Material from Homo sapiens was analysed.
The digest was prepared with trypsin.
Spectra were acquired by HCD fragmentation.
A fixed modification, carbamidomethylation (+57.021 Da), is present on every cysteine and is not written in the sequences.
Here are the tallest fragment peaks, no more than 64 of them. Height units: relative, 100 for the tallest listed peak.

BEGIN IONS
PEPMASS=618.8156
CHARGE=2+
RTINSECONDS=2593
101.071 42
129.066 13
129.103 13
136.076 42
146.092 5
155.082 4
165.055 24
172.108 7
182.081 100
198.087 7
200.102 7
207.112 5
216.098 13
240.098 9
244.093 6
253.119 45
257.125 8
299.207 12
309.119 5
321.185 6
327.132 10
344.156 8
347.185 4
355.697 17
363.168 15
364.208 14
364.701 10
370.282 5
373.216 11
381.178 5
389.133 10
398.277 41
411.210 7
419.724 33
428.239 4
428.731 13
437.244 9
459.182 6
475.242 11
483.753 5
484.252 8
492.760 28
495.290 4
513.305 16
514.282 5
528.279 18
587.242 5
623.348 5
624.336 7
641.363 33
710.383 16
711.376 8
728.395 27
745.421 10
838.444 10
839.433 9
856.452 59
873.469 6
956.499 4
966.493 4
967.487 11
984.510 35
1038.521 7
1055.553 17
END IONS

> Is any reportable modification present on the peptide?
No modification to report.

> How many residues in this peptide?
11 residues long.

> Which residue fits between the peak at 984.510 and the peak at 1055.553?
The gap is 71.043, which matches alanine (A), residue mass 71.037.

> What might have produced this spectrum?
#1 KGIVDQSQQAY [0.99]

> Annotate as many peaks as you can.
  101.071 imm Q
  136.076 imm Y
  172.108 internal QA-CO
  182.081 y1
  198.087 internal QS-H2O
  200.102 internal QA
  216.098 internal QS
  244.093 internal DQ
  253.119 y2
  257.125 internal QQ
  299.207 b3
  321.185 b6(2+)
  344.156 internal QSQ
  355.697 b7-H2O(2+)
  363.168 y3-H2O
  364.701 b7(2+)
  370.282 a4
  381.178 y3
  398.277 b4
  419.724 b8-H2O(2+)
  428.731 b8(2+)
  459.182 internal DQSQ
  483.753 b9-H2O(2+)
  492.760 b9(2+)
  495.290 b5-H2O
  513.305 b5
  528.279 b10(2+)
  623.348 b6-H2O
  624.336 b6-NH3
  641.363 b6
  710.383 b7-H2O
  728.395 b7
  838.444 b8-H2O
  839.433 b8-NH3
  856.452 b8
  966.493 b9-H2O
  967.487 b9-NH3
  984.510 b9
  1038.521 b10-NH3
  1055.553 b10

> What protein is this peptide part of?
14-3-3 protein zeta/delta (YWHAZ, P63104), residues 139 to 149.

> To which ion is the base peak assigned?
The signal at m/z 182.081 corresponds to y1, namely the last residue (Y), charge 1+.

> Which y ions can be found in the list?
y1, y2 and y3.